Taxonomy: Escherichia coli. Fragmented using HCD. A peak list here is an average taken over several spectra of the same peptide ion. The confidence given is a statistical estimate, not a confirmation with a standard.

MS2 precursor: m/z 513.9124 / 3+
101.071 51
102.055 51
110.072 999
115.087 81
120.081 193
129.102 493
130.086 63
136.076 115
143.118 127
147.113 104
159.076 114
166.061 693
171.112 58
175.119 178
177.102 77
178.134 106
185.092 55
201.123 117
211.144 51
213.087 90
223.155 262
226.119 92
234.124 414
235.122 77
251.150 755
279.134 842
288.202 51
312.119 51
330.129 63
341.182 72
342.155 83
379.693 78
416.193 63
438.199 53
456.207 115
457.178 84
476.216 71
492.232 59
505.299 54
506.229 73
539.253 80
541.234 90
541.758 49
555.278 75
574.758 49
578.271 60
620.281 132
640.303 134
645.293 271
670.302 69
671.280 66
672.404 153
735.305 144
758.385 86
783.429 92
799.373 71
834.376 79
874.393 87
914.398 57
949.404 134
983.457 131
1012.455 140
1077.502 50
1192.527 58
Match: IHPDKDVDGFHPY
Assignment confidence: 99%
Chemical formula: C71H98N18O21; Calculated monoisotopic mass: 1538.7154 Da; Bond coverage: 10 of 12; Protein: Bifunctional protein FolD (folD, P24186); Residues: 114-126; Organism: Escherichia coli
Annotated peaks: 279.134 [y2], 416.193 [y3], 620.281 [y5], 735.305 [y6], 834.376 [y7], 949.404 [y8], 1077.502 [y9], 539.253 [y9++], 1192.527 [y10], 645.293 [y11++], 476.216 [y12+++], 251.150 [b2], 223.155 [a2], 185.092 [int(PD-CO)], 213.087 [int(PD)], 235.122 [int(HP)], 330.129 [int(DVD)], 341.182 [int(PDK)], 342.155 [int(GFH)], 456.207 [int(PDKD)], 457.178 [int(DGFH)], 555.278 [int(PDKDV)], 670.302 [int(PDKDVD)], 110.072 [Imm-H], 120.081 [Imm-F], 136.076 [Imm-Y]